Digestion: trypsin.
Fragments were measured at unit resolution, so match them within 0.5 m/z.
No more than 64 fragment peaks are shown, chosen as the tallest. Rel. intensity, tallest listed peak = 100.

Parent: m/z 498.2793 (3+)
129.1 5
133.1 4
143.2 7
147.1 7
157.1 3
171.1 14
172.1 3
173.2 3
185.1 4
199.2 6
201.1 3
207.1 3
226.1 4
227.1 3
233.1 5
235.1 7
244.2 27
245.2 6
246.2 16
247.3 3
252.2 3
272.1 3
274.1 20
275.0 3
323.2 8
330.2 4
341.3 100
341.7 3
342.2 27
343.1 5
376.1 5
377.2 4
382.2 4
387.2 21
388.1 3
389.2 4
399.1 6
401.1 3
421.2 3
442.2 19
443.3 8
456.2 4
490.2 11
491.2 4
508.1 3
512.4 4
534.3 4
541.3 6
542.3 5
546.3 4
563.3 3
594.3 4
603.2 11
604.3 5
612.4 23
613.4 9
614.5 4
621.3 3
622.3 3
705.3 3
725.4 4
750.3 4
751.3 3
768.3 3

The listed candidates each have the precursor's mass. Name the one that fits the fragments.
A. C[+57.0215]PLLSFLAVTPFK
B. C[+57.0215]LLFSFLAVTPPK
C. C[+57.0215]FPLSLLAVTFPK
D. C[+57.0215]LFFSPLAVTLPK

B
For the b and y ions, the match counts are 3 for A, 13 for B, 4 for C and 4 for D.

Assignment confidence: 99%
Identified fragments: [(133.1, "a1"), (147.1, "y1"), (171.1, "y3²⁺"), (244.2, "y2"), (246.2, "a2"), (274.1, "b2"), (323.2, "y3-H2O"), (341.3, "y3"), (387.2, "b3"), (388.1, "b3 isotope"), (442.2, "y4"), (534.3, "b4"), (541.3, "y5"), (603.2, "b5-H2O"), (604.3, "b5-H2O isotope"), (612.4, "y6"), (613.4, "y6 isotope"), (621.3, "b5"), (725.4, "y7"), (768.3, "b6")]